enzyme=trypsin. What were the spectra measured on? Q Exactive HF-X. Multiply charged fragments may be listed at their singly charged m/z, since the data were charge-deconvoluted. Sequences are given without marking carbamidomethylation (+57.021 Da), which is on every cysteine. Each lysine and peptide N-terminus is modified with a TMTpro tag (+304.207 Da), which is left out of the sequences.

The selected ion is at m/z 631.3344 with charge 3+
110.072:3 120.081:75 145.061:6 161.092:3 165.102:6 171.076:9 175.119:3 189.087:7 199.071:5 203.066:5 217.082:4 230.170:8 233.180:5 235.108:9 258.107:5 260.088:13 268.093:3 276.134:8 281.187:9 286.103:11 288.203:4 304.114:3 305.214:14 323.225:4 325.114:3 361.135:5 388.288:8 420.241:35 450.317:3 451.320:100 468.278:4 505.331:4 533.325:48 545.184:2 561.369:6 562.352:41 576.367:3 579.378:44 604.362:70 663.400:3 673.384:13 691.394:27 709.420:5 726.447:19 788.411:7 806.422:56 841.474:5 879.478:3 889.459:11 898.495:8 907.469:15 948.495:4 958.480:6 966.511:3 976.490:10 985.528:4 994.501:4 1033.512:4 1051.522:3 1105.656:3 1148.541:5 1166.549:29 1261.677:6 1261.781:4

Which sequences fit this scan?
DIASDTSGDFQK
Conf.: 99%

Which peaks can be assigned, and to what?
m/z 120.081: Imm-F
m/z 145.061: int(SG)
m/z 161.092: int(TS-CO)
m/z 171.076: int(TS-H2O)
m/z 189.087: int(TS)
m/z 199.071: int(DT-H2O)
m/z 203.066: int(SD)
m/z 217.082: int(DT)
m/z 260.088: int(SGD)
m/z 276.134: int(FQ)
m/z 286.103: int(SDT-H2O)
m/z 304.114: int(SDT)
m/z 305.214: tag ion
m/z 361.135: int(DTSG)
m/z 420.241: b1
m/z 451.320: y1
m/z 505.331: a2
m/z 533.325: b2
m/z 561.369: y2-H2O
m/z 562.352: y2-NH3
m/z 576.367: a3
m/z 579.378: y2
m/z 604.362: b3
m/z 663.400: a4
m/z 673.384: b4-H2O
m/z 691.394: b4
m/z 709.420: y3-NH3
m/z 726.447: y3
m/z 788.411: b5-H2O
m/z 806.422: b5
m/z 841.474: y4
m/z 879.478: a6
m/z 889.459: b6-H2O
m/z 898.495: y5
m/z 907.469: b6
m/z 966.511: a7
m/z 976.490: b7-H2O
m/z 985.528: y6
m/z 994.501: b7
m/z 1033.512: b8-H2O
m/z 1051.522: b8
m/z 1148.541: b9-H2O
m/z 1166.549: b9

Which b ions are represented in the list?
b1, b2, b3, b4, b5, b6, b7, b8 and b9.

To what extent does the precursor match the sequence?
Error -0.3 ppm vs. calculated m/z 631.3346.

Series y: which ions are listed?
y1, y2, y3, y4, y5 and y6.